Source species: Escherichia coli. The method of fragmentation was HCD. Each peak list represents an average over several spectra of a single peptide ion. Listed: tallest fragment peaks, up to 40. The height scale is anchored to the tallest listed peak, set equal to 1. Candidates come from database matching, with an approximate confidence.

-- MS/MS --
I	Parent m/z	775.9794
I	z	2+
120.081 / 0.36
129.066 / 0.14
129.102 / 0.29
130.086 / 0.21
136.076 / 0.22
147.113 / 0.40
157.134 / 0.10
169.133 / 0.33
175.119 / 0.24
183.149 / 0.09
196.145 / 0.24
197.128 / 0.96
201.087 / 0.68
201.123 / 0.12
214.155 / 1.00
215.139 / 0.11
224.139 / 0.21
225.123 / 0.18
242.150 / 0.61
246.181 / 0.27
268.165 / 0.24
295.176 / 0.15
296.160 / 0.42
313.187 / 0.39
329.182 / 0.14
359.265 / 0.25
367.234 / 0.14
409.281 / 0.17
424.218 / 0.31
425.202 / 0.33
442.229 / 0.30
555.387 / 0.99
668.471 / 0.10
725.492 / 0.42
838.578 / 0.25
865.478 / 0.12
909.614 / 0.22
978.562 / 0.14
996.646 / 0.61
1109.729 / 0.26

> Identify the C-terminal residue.
K, lysine.

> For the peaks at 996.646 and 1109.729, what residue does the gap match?
They sit 113.083 apart, and that matches leucine or isoleucine (L/I) (residue mass 113.084).

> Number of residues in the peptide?
15 residues long.

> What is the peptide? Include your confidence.
#1 QLAEISALGLPVIVK (0.99)

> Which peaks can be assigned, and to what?
y1-18 129.10, y1-17 130.09, y1 147.11, internal-PV-28 169.13, internal-PV 197.13, internal-AE 201.09, internal-IS 201.12, a2 214.16, b2-18 224.14, b2-17 225.12, b2 242.15, y2 246.18, internal-GLP 268.17, b3-18 295.18, b3-17 296.16, b3 313.19, internal-SALG 329.18, y3 359.27, internal-GLPV 367.23, internal-PVIV 409.28, b4-18 424.22, b4-17 425.20, b4 442.23, y5 555.39, y6 668.47, y7 725.49, y8 838.58, b9-18 865.48, y9 909.61, b10-18 978.56, y10 996.65, y11 1109.73

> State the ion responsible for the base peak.
It is a2 at m/z 214.155: the first 2 residues (QL), charge 1+, minus CO.

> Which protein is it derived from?
D-alanine--D-alanine ligase B (ddlB, P07862), residues 130 to 144.